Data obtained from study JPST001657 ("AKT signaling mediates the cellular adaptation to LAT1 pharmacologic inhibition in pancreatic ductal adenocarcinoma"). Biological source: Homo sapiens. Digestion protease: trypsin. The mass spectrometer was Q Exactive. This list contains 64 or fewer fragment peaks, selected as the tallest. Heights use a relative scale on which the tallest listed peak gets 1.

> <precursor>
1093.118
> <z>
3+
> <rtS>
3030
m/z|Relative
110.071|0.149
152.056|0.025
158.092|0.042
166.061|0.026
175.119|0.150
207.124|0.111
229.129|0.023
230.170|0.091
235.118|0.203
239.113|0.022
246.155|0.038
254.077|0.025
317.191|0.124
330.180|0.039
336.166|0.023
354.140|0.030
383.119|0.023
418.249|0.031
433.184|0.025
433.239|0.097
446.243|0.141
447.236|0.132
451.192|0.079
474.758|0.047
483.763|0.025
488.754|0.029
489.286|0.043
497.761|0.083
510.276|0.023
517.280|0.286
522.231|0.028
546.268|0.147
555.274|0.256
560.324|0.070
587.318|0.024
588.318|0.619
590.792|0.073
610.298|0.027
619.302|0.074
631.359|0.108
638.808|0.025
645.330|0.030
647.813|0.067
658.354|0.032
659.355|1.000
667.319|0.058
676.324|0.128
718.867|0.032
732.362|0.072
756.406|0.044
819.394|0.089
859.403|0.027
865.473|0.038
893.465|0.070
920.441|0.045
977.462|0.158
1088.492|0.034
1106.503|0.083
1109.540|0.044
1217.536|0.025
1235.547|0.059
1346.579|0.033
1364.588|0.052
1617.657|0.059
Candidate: (tmt)-SEAAAPHTDAGGGLS(ph)S(ph)DEEEGTSSQAEAAR
P(correct): 0.98
Lower-ranked matches: none
PTMs: a TMT 6/10/11-plex tag on the N-terminus, phosphorylation on S15 and phosphorylation on S16 | Calculated monoisotopic mass: 3276.3296 Da | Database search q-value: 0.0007 | Organism: Homo sapiens | Measured neutral mass: 3276.332 Da
Interpreted peaks:
175.119  y1
246.155  y2
317.191  y3
645.330  y6
732.362  y7
819.394  y8
920.441  y9
977.462  y10
1106.503  y11
1235.547  y12
1364.588  y13
446.243  b2
517.280  b3
588.318  b4
659.355  b5
756.406  b6
893.465  b7
447.236  b7^2+
497.761  b8^2+
1109.540  b9
555.274  b9^2+
590.792  b10^2+
619.302  b11^2+
647.813  b12^2+
676.324  b13^2+
158.092  y1-NH3
229.129  y2-NH3
1088.492  y11-H2O
1217.536  y12-H2O
1346.579  y13-H2O
488.754  b8-H2O^2+
546.268  b9-H2O^2+
610.298  b11-H2O^2+
638.808  b12-H2O^2+
667.319  b13-H2O^2+
418.249  a2
489.286  a3
560.324  a4
631.359  a5
865.473  a7
207.124  internal PH-CO
235.118  internal PH
239.113  internal HT
336.166  internal PHT
354.140  internal HTD
451.192  internal PHTD
522.231  internal PHTDA
110.071  immonium H
230.170  cleaved tag